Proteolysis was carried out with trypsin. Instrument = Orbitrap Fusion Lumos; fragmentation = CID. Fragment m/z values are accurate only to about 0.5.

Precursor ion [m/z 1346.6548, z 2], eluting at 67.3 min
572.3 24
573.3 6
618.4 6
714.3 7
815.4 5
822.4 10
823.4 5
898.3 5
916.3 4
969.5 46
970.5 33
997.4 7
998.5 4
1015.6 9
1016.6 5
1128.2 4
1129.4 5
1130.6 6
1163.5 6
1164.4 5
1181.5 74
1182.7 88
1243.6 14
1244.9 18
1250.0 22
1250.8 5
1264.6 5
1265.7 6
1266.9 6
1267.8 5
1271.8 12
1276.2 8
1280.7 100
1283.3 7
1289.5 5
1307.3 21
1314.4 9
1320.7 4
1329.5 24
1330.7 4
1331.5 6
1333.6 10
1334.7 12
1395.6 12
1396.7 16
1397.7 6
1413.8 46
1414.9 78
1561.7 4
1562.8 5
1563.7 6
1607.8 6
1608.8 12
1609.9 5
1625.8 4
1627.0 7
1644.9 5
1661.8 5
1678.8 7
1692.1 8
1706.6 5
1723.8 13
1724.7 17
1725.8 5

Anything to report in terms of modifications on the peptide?
Yes, record a TMT 6/10/11-plex tag on the N-terminus, phosphorylation on T13 and a TMT 6/10/11-plex tag on K22.

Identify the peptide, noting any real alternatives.
(+229.16)-IGGDAATTVNNST(+79.97)PDFGFGGQK(+229.16), probability 95%

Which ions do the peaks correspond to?
- b4, 572.3
- b4 isotope, 573.3
- y4, 618.4
- b6, 714.3
- b7, 815.4
- y6, 822.4
- y6 isotope, 823.4
- b8, 916.3
- y7, 969.5
- y7 isotope, 970.5
- b9, 1015.6
- b9 isotope, 1016.6
- b10, 1129.4
- y9, 1181.5
- b11, 1243.6
- y10-98, 1264.6
- b13-98, 1413.8
- y12, 1563.7
- b14, 1608.8
- b14 isotope, 1609.9
- b15-98, 1625.8
- y14-98, 1678.8
- b15, 1723.8
- b15 isotope, 1724.7

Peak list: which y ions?
y4, y6, y7, y9 and y12.

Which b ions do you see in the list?
b4, b6, b7, b8, b9, b10, b11, b14 and b15.